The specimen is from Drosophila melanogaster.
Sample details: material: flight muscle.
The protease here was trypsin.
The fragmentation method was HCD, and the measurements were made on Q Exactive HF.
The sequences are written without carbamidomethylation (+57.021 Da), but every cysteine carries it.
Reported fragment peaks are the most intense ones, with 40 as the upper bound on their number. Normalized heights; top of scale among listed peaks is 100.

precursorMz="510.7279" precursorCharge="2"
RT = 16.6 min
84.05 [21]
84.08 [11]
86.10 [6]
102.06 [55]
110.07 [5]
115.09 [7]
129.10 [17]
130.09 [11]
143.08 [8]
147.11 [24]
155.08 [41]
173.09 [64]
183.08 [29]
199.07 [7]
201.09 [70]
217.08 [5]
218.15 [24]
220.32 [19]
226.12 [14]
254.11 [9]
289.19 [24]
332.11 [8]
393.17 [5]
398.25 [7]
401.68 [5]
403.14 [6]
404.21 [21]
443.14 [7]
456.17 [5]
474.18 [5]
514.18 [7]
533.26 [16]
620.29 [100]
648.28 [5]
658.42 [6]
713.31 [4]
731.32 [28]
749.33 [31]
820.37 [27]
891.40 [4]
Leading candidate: EAAESEDAAK 0.99
PTMs: none
Molecular formula: C40H65N11O20
Precursor error: +0.5 ppm
Source protein: Large ribosomal subunit protein eL13 (RpL13, P41126)
Protein positions: 201-210
Annotation:
620.29,y6
201.09,b2
173.09,a2
102.06,a1
749.33,y7
183.08,b2-H2O
731.32,y7-H2O
820.37,y8
147.11,y1
289.19,y3
218.15,y2
84.05,imm(E-H2O)
404.21,y4
129.10,y1-H2O
533.26,y5
130.09,y1-NH3
84.08,imm(K-NH3)
254.11,b3-H2O
332.11,SED internal
143.08,AA internal
115.09,AA-CO internal
199.07,ES-H2O internal
403.14,SEDA internal
217.08,ES internal
401.68,y8-H2O++
891.40,y9